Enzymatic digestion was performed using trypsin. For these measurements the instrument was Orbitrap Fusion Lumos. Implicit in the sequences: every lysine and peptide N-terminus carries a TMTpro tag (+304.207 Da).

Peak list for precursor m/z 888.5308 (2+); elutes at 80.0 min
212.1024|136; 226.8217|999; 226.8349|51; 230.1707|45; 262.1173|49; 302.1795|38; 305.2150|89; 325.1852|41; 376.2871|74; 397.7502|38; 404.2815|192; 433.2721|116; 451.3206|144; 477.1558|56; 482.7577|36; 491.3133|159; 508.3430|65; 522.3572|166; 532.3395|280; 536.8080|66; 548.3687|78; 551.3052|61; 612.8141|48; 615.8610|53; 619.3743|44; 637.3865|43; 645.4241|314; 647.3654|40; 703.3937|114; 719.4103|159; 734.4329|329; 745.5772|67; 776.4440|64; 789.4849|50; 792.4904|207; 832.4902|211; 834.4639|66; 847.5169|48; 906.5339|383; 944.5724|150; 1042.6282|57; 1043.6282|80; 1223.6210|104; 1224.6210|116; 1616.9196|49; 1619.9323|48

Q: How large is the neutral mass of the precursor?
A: Neutral mass = 2 × (m/z − 1.00728) = 1775.047 Da.

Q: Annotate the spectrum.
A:
y1	451.3206
y2	522.3572
y3	637.3865
y4	734.4329
y5	847.5169
y6	944.5724
b1	404.2815
b2	491.3133
b4	719.4103
b5	832.4902
b7	1042.6282
y3-H2O	619.3743
a1	376.2871
cleaved tag	305.2150

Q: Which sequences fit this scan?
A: VSPMLPIPDAK [90%]; or VSPMLPLPDAK [5%]

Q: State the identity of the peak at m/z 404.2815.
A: Assignment for m/z 404.2815: b1, i.e. the first residue (V), charge 1+.